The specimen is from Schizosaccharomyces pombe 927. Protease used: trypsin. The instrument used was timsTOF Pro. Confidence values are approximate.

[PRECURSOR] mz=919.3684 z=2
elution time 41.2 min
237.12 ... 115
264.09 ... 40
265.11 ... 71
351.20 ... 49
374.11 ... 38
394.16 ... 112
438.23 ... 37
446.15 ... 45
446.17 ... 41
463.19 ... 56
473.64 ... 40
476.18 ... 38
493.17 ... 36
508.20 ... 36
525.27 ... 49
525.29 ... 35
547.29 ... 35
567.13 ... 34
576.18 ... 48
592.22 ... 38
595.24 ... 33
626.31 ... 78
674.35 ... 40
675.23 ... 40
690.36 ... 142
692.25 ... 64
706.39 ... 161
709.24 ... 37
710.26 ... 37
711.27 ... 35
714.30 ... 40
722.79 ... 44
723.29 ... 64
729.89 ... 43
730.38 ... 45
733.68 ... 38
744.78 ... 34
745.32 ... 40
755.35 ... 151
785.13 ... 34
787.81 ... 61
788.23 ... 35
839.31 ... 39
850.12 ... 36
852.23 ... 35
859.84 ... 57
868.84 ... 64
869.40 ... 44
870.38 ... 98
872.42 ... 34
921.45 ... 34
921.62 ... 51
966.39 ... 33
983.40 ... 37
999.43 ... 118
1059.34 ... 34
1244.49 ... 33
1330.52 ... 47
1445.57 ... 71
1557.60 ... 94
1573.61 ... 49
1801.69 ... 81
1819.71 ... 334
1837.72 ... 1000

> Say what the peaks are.
ion	m/z
y3 +GFK	351.20
y4 +S	438.23
y5 +S	525.27
y6 +T	626.31
y7 +E	755.35
y8 +D	870.38
y9 +E	999.43
y12 +SDE	1330.52
y13++ +N	722.79
y14 +E	1573.61
y15++ +Y	868.84
b3 +TYE	394.16
b4 +N	508.20
b5 +S	595.24
b6 +D	710.26
b7 +E	839.31
y15-H2O++	859.84
b6-H2O	692.25
a2	237.12
parent	1837.72
internal-ENSD	446.15

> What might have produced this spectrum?
TYENSDEEDETSSGFK
Match confidence: secure

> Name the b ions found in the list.
b3, b4, b5, b6 and b7.

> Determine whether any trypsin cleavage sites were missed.
There are none.